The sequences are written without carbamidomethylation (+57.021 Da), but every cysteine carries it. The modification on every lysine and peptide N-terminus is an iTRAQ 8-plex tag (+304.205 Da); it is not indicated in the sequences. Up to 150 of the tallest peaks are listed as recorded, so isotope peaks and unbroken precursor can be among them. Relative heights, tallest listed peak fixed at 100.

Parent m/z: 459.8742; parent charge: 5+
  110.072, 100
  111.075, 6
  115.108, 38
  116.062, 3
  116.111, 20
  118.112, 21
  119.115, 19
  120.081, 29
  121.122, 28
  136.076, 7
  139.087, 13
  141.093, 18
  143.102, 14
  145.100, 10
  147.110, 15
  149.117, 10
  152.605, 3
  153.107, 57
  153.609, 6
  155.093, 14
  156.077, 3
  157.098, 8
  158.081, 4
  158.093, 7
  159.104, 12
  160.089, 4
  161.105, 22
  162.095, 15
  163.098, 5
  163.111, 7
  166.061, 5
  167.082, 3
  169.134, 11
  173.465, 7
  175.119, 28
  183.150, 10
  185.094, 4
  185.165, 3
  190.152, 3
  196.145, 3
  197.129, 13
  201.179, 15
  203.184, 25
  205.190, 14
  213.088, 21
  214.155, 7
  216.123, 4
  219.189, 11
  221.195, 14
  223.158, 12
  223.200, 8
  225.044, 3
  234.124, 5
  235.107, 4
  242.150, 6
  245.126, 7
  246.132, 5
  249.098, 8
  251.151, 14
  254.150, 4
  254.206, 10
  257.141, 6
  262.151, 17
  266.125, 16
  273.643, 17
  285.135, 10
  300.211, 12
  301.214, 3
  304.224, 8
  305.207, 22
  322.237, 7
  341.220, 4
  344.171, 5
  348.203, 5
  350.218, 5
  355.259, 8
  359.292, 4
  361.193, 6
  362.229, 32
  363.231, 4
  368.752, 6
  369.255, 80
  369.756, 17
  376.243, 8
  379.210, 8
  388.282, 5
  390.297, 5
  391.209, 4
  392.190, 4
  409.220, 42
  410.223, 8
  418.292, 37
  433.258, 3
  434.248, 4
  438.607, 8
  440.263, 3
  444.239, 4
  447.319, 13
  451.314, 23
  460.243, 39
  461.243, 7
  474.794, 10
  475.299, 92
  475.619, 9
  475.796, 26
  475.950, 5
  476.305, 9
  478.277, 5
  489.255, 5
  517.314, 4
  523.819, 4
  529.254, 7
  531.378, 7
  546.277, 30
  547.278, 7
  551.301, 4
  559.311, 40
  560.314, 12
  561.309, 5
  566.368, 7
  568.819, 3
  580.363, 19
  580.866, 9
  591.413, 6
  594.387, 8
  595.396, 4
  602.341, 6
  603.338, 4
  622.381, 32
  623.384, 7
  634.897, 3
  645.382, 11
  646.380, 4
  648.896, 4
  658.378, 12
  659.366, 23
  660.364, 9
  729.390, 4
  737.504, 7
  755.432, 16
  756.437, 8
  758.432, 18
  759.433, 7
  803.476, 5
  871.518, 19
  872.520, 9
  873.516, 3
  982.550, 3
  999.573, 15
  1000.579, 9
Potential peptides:
- KPDPLHQLVLHFSR (prob. 0.99)
Modified residues: only the fixed ones; Chemical formula: C92[13C]14H171N29[15N]2O25; Theoretical neutral mass: 2294.3473 Da; Error: -5.5 ppm; Share of listed intensity explained: 42%; Stretches of unproven order: P2-D3
Ion assignments: 175.12 -> y1+, 262.15 -> y2+, 409.22 -> y3+, 546.28 -> y4+, 273.64 -> y4++, 659.37 -> y5+, 758.43 -> y6+, 871.52 -> y7+, 999.57 -> y8+, 568.82 -> y9++, 737.50 -> b1+, 369.26 -> b1++, 475.30 -> b3++, 523.82 -> b4++, 580.36 -> b5++, 648.90 -> b6++, 475.62 -> b7+++, 158.09 -> y1-NH3+, 245.13 -> y2-NH3+, 391.21 -> y3-H2O+, 392.19 -> y3-NH3+, 529.25 -> y4-NH3+, 982.55 -> y8-NH3+, 341.22 -> int QLV, 348.20 -> int PLH, 350.22 -> int VLH, 379.21 -> int LHQ, 478.28 -> int HQLV, 110.07 -> imm. H, 115.11 -> tag reporter, 116.11 -> tag reporter, 118.11 -> tag reporter, 119.12 -> tag reporter, 121.12 -> tag reporter, 111.08 -> imm. H 13C, 369.76 -> b1++ 13C, 410.22 -> y3+ 13C, 475.95 -> b7+++ 13C, 547.28 -> y4+ 13C, 580.87 -> b5++ 13C, 660.36 -> y5+ 13C, 759.43 -> y6+ 13C, 872.52 -> y7+ 13C, 873.52 -> y7+ 13C2, 1000.58 -> y8+ 13C

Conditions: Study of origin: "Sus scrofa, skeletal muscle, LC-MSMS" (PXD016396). Material from Sus scrofa domesticus was analysed. Sample details: run type: fraction series; strain: Duroc x Landrace x Large White crossbred; material: longissimus dorsi skeletal muscle; multiplexed diets: control (1.31% lysine), lysine deficiency (0.83% lysine), lysine rescue, pooled reference; fraction: 14. Protein digestion was performed with trypsin. Spectra from Orbitrap Fusion, fragmentation method HCD.